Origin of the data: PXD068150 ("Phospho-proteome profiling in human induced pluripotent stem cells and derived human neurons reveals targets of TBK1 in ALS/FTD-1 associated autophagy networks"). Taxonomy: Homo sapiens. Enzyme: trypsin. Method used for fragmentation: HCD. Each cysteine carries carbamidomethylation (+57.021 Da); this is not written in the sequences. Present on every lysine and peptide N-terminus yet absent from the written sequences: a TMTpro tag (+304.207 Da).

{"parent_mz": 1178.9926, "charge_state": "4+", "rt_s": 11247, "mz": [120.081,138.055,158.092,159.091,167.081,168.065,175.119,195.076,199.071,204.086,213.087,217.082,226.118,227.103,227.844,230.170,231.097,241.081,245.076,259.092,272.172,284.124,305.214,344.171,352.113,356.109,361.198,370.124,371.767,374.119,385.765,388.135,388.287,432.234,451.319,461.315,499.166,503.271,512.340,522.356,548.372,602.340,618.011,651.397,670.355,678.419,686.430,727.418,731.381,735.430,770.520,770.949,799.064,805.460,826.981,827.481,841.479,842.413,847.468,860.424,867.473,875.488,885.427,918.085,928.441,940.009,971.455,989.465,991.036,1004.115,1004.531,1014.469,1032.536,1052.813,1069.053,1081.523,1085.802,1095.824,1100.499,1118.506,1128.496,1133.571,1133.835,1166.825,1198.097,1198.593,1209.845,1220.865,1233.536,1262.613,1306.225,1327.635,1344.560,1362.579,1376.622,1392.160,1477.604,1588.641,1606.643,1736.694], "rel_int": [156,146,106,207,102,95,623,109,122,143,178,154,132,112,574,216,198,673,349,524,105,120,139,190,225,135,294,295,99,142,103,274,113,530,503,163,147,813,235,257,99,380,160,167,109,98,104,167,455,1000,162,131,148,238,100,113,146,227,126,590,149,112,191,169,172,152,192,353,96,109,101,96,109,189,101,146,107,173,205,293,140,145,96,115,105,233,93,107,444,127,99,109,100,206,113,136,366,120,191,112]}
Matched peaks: 175.12 [y1 +R], 361.20 [y2 +W], 432.23 [y3 +A], 503.27 [y4 +A], 602.34 [y5 +V], 731.38 [y6 +E], 860.42 [y7 +E], 989.47 [y8 +E], 1118.51 [y9 +E], 1233.54 [y10 +D], 1362.58 [y11 +E], 1477.60 [y12 +D], 1606.64 [y13 +E], 461.32 [b1 +R], 770.52 [b4 +LPV], 385.77 [b4 2+], 512.34 [b6 2+ +PR], 735.43 [b10 2+], 770.95 [b11 2+ +A], 158.09 [y1-NH3], 344.17 [y2-NH3], 842.41 [y7-H2O], 971.46 [y8-H2O], 1100.50 [y9-H2O], 1344.56 [y11-H2O], 1588.64 [y13-H2O], 805.46 [b12-H3PO4 2+], 217.08 [ED-CO internal], 231.10 [EE-CO internal], 241.08 [EE-H2O internal], 245.08 [ED internal], 259.09 [EE internal], 356.11 [EED-H2O internal], 370.12 [EEE-H2O internal], 374.12 [EED internal], 388.14 [EEE internal], 120.08 [Imm-F], 159.09 [Imm-W], 305.21 [tag ion]
Best candidate: RLPVPRPSFDAS[+79.9663]AS[+79.9663]EEEEEEEEEEDEDEEEEVAAWR, probability 99%
PTMs: phosphorylation on S12 and phosphorylation on S14
Formula: C185[13C]7H289N47[15N]2O85P2
Calculated mass: 4711.9449 Da
Error: -0.8 ppm
Backbone bonds with an ion: 18 of 35
Species: Homo sapiens
Measured neutral mass: 4711.941 Da
Stretches of unproven order: L2-V4, P5-R6, P7-D10, S12-E23